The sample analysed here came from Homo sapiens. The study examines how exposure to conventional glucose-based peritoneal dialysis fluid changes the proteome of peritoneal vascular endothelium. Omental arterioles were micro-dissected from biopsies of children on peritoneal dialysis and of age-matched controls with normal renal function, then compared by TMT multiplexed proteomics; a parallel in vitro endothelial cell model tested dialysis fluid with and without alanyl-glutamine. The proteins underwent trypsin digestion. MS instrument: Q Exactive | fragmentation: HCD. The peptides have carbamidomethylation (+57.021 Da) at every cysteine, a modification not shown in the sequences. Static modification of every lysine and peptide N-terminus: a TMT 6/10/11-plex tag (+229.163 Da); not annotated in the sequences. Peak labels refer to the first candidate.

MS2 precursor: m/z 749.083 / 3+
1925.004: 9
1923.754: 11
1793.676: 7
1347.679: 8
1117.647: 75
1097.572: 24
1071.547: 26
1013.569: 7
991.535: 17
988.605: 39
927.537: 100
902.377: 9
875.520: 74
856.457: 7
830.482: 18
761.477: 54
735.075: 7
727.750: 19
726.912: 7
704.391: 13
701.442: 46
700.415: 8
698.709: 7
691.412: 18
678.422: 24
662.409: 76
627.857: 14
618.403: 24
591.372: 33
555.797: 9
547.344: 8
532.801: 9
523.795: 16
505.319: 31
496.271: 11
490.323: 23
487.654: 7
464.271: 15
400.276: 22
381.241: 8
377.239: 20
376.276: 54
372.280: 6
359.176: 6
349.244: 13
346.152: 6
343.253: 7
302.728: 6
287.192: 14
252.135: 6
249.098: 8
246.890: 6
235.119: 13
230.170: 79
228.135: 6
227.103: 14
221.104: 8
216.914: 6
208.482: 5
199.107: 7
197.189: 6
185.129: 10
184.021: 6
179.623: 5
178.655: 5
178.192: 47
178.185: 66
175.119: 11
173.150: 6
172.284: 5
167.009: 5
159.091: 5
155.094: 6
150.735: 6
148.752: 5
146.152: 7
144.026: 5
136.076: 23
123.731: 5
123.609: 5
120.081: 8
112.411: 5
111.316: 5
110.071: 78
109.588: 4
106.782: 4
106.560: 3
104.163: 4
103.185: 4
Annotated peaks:
ion	m/z
imm. H	110.07
imm. F	120.08
int. PE-CO	199.11
int. PE	227.10
int. NL	228.14
intact tag	230.17
int. HP	235.12
a1	349.24
y1	376.28
b1	377.24
y6-CH4SO 2+	464.27
b2	490.32
y6 2+	496.27
y2	505.32
y7-H2O 2+	555.80
b3	591.37
y3	618.40
b9 2+	627.86
b4	662.41
y4-CH4SO	701.44
prec-CH4SO 3+	727.75
b5	761.48
y5-CH4SO	830.48
b6	875.52
y6-CH4SO	927.54
b7	988.61
y6	991.54
b8	1117.65
Best hit: FLTAVNLEHPEM[+15.9949]LEK - secure
Modifications: oxidation on M12
Formula: C96[13C]8H167N21[15N]2O29S
Calculated mass: 2244.2230 Da
Matched intensity: 61%
Backbone bonds with an ion: 12 of 14
Protein match: Glutathione S-transferase kappa 1 (GSTK1, Q9Y2Q3)
Order taken from the database: P10-M12